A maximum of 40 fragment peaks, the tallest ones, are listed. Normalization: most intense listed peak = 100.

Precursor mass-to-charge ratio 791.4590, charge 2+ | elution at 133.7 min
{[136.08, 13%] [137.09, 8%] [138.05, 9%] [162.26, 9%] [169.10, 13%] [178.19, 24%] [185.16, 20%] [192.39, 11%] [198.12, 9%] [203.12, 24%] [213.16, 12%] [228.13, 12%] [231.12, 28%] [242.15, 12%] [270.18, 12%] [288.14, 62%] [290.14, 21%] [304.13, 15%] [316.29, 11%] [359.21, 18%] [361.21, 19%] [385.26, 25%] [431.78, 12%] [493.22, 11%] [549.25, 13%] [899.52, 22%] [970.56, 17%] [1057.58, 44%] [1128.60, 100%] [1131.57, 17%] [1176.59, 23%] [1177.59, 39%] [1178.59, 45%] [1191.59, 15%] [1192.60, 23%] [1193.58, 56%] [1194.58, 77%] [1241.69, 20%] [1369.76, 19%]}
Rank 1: LVGALASALC(cam)QLPLR
Confidence in the match: 99%
Elemental formula: C70H124N20O19S
Calculated mass: 1580.9072 Da
Precursor mass error: -2.4 ppm
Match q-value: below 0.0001
From protein: Interleukin-17 receptor C (IL17RC, Q8NAC3)
Species: Homo sapiens
Measured neutral mass: 1580.903 Da
Assignments:
{[136.08, 13%][?] [137.09, 8%][?] [138.05, 9%][?] [162.26, 9%][?] [169.10, 13%][?] [178.19, 24%][?] [185.16, 20%][a2] [192.39, 11%][?] [198.12, 9%][?] [203.12, 24%][?] [213.16, 12%][b2] [228.13, 12%][VGA internal] [231.12, 28%][?] [242.15, 12%][GAL internal] [270.18, 12%][b3] [288.14, 62%][?] [290.14, 21%][?] [304.13, 15%][?] [316.29, 11%][?] [359.21, 18%][?] [361.21, 19%][?] [385.26, 25%][y3] [431.78, 12%][?] [493.22, 11%][?] [549.25, 13%][?] [899.52, 22%][y7] [970.56, 17%][y8] [1057.58, 44%][y9] [1128.60, 100%][y10] [1131.57, 17%][?] [1176.59, 23%][?] [1177.59, 39%][?] [1178.59, 45%][?] [1191.59, 15%][?] [1192.60, 23%][?] [1193.58, 56%][?] [1194.58, 77%][?] [1241.69, 20%][y11] [1369.76, 19%][y13]}

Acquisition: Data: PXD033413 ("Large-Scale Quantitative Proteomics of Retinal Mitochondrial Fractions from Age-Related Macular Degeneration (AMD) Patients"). The origin of the sample is Homo sapiens. Conditions of this sample: material: retinal pigment epithelium, organelle-enriched fraction; clinical group: early AMD (Minnesota Grading System stage 2). Proteins were proteolysed with trypsin. Measurements were performed with Orbitrap Fusion Lumos as the instrument.